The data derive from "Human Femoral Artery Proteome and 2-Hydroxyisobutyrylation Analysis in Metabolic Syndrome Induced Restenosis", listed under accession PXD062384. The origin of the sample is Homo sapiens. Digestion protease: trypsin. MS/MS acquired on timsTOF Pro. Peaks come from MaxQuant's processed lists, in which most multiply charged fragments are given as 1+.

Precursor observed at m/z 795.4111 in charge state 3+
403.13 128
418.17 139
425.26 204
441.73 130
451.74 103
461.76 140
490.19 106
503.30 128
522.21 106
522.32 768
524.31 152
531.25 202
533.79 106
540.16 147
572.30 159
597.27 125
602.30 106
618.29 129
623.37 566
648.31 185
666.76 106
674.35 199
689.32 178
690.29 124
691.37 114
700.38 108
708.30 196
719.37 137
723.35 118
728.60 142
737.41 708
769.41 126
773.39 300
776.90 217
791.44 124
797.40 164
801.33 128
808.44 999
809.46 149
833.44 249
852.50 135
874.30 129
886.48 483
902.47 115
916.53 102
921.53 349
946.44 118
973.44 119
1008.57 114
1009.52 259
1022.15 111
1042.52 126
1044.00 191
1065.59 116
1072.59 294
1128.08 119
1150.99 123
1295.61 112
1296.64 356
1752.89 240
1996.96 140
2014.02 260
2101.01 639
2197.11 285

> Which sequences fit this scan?
- LGLSFNSISAVDN(+0.98)GSLANTPHLR (very likely)

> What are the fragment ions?
425.26: y3, 522.32: y4, 623.37: y5, 737.41: y6, 808.44: y7, 921.53: y8, 1008.57: y9, 1065.59: y10, 648.31: y12^2, 776.90: y15^2, 833.44: y16^2, 1752.89: y17, 2014.02: y19, 2101.01: y20, 719.37: b7, 1996.96: y19-NH3, 1042.52: y20-NH3^2, 2197.11: y21-NH3, 902.47: b9-NH3, 1072.59: b11-NH3

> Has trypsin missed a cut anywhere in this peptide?
No site was missed.

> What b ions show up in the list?
b7.

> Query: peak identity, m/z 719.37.
That's b7 at m/z 719.37, in other words the first 7 residues (LGLSFNS), charge 1+.